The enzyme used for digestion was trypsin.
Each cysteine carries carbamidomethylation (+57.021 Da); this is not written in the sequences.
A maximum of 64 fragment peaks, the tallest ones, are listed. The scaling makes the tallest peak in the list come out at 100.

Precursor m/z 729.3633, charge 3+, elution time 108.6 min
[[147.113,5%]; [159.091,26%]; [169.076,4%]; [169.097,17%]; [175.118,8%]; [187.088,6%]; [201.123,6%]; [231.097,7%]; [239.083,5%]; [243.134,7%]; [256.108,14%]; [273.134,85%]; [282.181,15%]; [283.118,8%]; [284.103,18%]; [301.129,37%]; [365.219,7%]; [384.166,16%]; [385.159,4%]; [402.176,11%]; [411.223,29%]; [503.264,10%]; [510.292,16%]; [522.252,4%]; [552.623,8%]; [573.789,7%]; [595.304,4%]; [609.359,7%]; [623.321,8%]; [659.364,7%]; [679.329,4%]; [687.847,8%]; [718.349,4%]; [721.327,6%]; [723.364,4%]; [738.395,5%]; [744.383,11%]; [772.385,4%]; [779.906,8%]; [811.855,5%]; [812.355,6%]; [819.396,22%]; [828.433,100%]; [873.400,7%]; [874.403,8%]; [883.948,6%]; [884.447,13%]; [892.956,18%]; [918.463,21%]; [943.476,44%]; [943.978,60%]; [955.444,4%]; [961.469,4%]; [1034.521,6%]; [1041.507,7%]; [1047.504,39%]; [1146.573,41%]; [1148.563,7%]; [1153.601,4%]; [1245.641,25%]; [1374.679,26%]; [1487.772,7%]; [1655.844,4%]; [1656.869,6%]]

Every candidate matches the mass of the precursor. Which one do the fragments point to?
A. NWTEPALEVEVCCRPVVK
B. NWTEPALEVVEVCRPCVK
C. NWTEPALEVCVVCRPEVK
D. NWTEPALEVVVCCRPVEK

(B)
The matched b and y ions number 17 for A, 21 for B, 16 for C and 17 for D.

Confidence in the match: 0.99
Fragment annotation: 147.113 -> y1 | 503.264 -> y4 | 659.364 -> y5 | 819.396 -> y6 | 918.463 -> y7 | 1047.504 -> y8 | 1146.573 -> y9 | 573.789 -> y9²⁺ | 1245.641 -> y10 | 623.321 -> y10²⁺ | 1374.679 -> y11 | 687.847 -> y11²⁺ | 1487.772 -> y12 | 744.383 -> y12²⁺ | 779.906 -> y13²⁺ | 1655.844 -> y14 | 828.433 -> y14²⁺ | 892.956 -> y15²⁺ | 943.476 -> y16²⁺ | 301.129 -> b2 | 402.176 -> b3 | 679.329 -> y11-NH3²⁺ | 883.948 -> y15-H2O²⁺ | 884.447 -> y15-NH3²⁺ | 283.118 -> b2-H2O | 284.103 -> b2-NH3 | 384.166 -> b3-H2O | 273.134 -> a2 | 723.364 -> p-H2O³⁺ | 169.097 -> int. PA | 231.097 -> int. TE | 243.134 -> int. LE | 282.181 -> int. PAL | 411.223 -> int. EPAL | 510.292 -> int. PALEV | 609.359 -> int. PALEVV | 159.091 -> immonium W | 943.978 -> y16²⁺ M+1